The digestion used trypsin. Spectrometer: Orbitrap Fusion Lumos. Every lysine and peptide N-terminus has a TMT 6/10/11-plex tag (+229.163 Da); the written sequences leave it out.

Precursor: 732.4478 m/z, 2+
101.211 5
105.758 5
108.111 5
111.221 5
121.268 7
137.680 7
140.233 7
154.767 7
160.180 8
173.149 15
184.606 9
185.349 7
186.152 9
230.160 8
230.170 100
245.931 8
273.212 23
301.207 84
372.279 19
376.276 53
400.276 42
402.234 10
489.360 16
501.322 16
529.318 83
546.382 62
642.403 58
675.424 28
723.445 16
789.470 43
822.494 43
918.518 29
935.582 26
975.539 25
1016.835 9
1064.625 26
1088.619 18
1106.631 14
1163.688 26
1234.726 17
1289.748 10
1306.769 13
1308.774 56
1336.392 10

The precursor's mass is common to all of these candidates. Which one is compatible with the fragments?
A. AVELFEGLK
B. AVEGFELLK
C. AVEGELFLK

It is A, AVELFEGLK.

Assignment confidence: high, 99%
Peak labels:
- 230.17: whole tag
- 273.21: a1
- 301.21: b1
- 372.28: a2
- 376.28: y1
- 400.28: b2
- 489.36: y2
- 501.32: a3
- 529.32: b3
- 546.38: y3
- 642.40: b4
- 675.42: y4
- 723.45: p-18^2
- 789.47: b5
- 822.49: y5
- 918.52: b6
- 935.58: y6
- 975.54: b7
- 1064.63: y7
- 1088.62: b8
- 1163.69: y8